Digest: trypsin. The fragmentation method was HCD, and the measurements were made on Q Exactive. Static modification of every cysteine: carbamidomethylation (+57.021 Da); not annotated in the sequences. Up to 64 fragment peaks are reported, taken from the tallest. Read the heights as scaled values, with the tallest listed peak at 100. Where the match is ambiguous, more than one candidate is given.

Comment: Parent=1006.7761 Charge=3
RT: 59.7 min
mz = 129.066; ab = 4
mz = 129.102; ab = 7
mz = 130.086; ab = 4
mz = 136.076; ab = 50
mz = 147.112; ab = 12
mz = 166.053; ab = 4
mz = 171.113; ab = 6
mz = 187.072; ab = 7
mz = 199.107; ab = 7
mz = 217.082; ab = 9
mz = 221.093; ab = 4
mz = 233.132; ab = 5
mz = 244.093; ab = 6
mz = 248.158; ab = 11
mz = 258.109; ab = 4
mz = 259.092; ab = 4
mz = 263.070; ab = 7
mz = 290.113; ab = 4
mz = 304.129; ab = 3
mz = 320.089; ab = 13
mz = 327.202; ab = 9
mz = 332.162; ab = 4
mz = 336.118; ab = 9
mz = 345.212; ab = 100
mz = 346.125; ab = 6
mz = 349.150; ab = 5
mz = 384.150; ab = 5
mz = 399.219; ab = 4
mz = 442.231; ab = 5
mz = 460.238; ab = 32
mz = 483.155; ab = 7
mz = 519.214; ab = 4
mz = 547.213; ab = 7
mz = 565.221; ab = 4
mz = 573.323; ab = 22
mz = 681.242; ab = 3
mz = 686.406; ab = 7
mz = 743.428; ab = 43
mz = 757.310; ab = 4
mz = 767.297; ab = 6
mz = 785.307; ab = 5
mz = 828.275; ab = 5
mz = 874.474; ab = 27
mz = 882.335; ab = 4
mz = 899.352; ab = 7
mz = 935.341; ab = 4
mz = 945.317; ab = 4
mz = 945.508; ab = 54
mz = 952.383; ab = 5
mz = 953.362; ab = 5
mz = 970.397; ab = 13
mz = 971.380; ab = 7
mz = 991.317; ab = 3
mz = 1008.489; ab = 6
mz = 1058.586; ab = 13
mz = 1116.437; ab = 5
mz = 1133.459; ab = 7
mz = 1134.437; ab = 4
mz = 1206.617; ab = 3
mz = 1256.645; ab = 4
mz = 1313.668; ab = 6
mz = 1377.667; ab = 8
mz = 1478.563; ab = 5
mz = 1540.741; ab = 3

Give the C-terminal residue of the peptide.
The residue is lysine (K).

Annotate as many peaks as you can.
147.11 [y1], 248.16 [y2], 345.21 [y3], 460.24 [y4], 573.32 [y5], 686.41 [y6], 743.43 [y7], 874.47 [y8], 945.51 [y9], 1058.59 [y10], 1377.67 [y13], 1540.74 [y14], 129.07 [b2], 258.11 [b3], 565.22 [b6], 785.31 [b8], 899.35 [b9], 970.40 [b10], 1133.46 [b11], 1478.56 [b14], 129.10 [y1-H2O], 130.09 [y1-NH3], 327.20 [y3-H2O], 442.23 [y4-H2O], 1256.65 [y12-CH4SO], 1313.67 [y13-CH4SO], 384.15 [b5-H2O], 547.21 [b6-H2O], 767.30 [b8-H2O], 882.34 [b9-NH3], 952.38 [b10-H2O], 953.36 [b10-NH3], 1116.44 [b11-NH3], 757.31 [a8], 171.11 [int. GI], 187.07 [int. GE], 199.11 [int. PT], 217.08 [int. SE], 221.09 [int. YG], 244.09 [int. GEG], 259.09 [int. EE], 263.07 [int. DM[+15.9949]], 320.09 [int. GDM[+15.9949]], 332.16 [int. M[+15.9949]IA], 336.12 [int. YGD], 346.13 [int. SEE], 349.15 [int. YNA], 483.16 [int. YGDM[+15.9949]], 136.08 [imm. Y]

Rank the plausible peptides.
AGEGSYGYNAYSEEYGDM[+15.9949]IAMGILDPTK, 0.99